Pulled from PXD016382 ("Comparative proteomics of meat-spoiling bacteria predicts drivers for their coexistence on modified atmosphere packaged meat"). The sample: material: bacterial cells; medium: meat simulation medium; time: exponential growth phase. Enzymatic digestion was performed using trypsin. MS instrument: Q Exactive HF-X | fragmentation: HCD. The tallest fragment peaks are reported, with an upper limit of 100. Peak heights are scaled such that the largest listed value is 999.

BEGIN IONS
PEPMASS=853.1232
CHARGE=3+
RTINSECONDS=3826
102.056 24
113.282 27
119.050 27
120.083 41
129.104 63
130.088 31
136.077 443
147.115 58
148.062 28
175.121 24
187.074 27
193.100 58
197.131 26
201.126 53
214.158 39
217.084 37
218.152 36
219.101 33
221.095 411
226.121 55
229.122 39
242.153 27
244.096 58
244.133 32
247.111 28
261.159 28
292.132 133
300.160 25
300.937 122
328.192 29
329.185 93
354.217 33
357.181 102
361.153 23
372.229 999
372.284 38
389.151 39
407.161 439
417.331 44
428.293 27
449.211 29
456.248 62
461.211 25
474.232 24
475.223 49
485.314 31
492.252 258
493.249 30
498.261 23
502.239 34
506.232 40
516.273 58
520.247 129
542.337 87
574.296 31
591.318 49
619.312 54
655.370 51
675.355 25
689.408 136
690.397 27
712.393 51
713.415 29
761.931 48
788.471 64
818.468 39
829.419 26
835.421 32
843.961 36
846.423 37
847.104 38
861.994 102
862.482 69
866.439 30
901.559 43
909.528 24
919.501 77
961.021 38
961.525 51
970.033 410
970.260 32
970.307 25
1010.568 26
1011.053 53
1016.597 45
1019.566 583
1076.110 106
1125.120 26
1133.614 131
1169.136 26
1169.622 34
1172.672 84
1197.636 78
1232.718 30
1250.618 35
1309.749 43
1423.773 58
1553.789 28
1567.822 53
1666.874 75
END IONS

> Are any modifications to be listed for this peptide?
Negative.

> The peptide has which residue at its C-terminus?
Lysine, written K.

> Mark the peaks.
147.115  y1
218.152  y2
372.229  y4
485.314  y5
542.337  y6
689.408  y7
788.471  y8
901.559  y9
1016.597  y10
1172.672  y12
1309.749  y13
655.370  y13++
1423.773  y14
712.393  y14++
761.931  y15++
818.468  y16++
861.994  y17++
919.501  y18++
970.033  y19++
1019.566  y20++
1076.110  y21++
1133.614  y22++
1169.136  y23++
1197.636  y24++
221.095  b2
292.132  b3
407.161  b4
520.247  b5
619.312  b6
129.104  y1-H2O
130.088  y1-NH3
201.126  y2-NH3
354.217  y4-H2O
961.021  y19-H2O++
961.525  y19-NH3++
1010.568  y20-H2O++
1011.053  y20-NH3++
1125.120  y22-NH3++
389.151  b4-H2O
502.239  b5-H2O
193.100  a2
492.252  a5
591.318  a6
847.104  p-H2O+++
187.074  int. AD
217.084  int. TD
226.121  int. PGA
229.122  int. DI
244.096  int. GAD
300.160  int. ADI
328.192  int. DIV
357.181  int. GADI
120.083  F immonium
136.077  Y immonium

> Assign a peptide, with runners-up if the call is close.
YGADIVTDSLVNHGVDLVFGIPGAK
Estimated probability: 99%

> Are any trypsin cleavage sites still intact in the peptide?
No, none.

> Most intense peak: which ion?
The peak at m/z 372.229 is the ion y4, which here means the last 4 residues (PGAK), charge 1+.

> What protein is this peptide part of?
Acetolactate synthase AlsS (alsS, A0AB35G2H1, Leuconostoc gelidum), residues 6 to 30; the same sequence is also encoded elsewhere (other genes: 1).